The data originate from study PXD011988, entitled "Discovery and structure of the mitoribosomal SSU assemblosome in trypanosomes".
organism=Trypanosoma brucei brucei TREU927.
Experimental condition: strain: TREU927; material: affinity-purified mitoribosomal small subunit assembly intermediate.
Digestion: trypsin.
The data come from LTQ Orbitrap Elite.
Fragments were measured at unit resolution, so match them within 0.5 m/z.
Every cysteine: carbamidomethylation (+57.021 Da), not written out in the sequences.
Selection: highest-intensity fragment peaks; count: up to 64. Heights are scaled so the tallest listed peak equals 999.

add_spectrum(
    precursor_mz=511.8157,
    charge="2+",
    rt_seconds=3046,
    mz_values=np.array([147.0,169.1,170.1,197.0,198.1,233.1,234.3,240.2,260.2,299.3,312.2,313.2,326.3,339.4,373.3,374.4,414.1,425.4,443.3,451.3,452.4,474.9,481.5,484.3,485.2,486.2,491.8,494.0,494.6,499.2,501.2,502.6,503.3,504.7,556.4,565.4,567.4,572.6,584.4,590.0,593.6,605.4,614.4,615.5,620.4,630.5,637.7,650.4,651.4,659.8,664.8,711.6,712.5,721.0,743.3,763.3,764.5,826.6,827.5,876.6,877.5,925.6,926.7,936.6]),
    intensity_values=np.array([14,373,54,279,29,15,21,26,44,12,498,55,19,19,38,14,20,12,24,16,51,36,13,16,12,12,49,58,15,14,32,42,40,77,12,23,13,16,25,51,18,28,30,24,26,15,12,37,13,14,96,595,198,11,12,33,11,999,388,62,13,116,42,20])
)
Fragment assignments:
- 260.2: y2 +LK
- 373.3: y3 +L
- 614.4: y5 +LQ
- 711.6: y6 +P
- 826.6: y7 +D
- 925.6: y8 +V
- 197.0: b2 +PV
- 312.2: b3 +D
- 650.4: b6 +PLQ
- 876.6: b8 +LL
- 169.1: a2
- 374.4: y3 M+1
- 651.4: b6 M+1
- 712.5: y6 M+1
- 827.5: y7 M+1
- 877.5: b8 M+1
- 926.7: y8 M+1
Best candidate: PVDPLQLLK
Posterior probability: 99%
Modifications: none
Share of listed intensity explained: 75%
Cleavages seen: 7 of 8
Source protein: Uncharacterized protein (Tb08.28A12.190, Q57WL3)
Neutral mass: 1021.617 Da